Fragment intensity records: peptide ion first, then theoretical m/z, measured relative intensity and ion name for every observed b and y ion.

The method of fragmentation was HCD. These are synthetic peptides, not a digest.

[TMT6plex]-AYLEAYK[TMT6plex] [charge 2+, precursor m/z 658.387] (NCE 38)
301.207 100 b1
376.276 70 y1
464.271 87 b2
539.339 50 y2
577.355 47 b3
610.376 65 y3
706.397 76 b4
739.419 42 y4
777.434 44 b5
852.503 29 y5
940.498 16 b6
1015.566 24 y6

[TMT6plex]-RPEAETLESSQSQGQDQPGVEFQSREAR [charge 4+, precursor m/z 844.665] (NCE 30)
175.119 7 y1
193.639 2 b1^2+
246.156 22 y2
306.687 6 b3^2+
386.271 3 b1
406.727 14 b5^2+
447.233 8 y7^2+
457.251 9 b6^2+
511.754 3 y8^2+
513.793 18 b7^2+
578.314 45 b8^2+
589.799 3 y10^2+
621.830 20 b9^2+
638.326 29 y11^2+
665.346 14 b10^2+
702.355 100 y12^2+
729.375 39 b11^2+
759.868 15 y13^2+
772.891 22 b12^2+
823.898 9 y14^2+
836.921 25 b13^2+
852.408 63 y15^2+
865.431 10 b14^2+
913.494 4 b6
916.438 25 y16^2+
929.461 9 b15^2+
959.954 60 y17^2+
986.974 75 b16^2+
1023.983 18 y18^2+
1026.578 5 b7
1044.167 14 b26^3+
1051.003 15 b17^2+
1067.499 20 y19^2+
1111.015 35 y20^2+
1155.621 14 b8
1175.536 19 y21^2+
1177.575 3 b20^2+
1232.078 4 y22^2+
1242.096 4 b21^2+
1282.602 9 y23^2+
1329.685 5 b10
1382.642 3 y25^2+
1457.743 4 b11

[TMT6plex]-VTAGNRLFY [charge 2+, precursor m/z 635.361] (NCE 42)
182.081 17 y1
329.150 25 y2
329.239 83 b1
414.748 64 b6^2+
430.286 77 b2
501.323 95 b3
544.824 8 b8^2+
558.345 100 b4
598.335 11 y4
672.388 73 b5
769.399 20 y6
840.436 39 y7
941.484 83 y8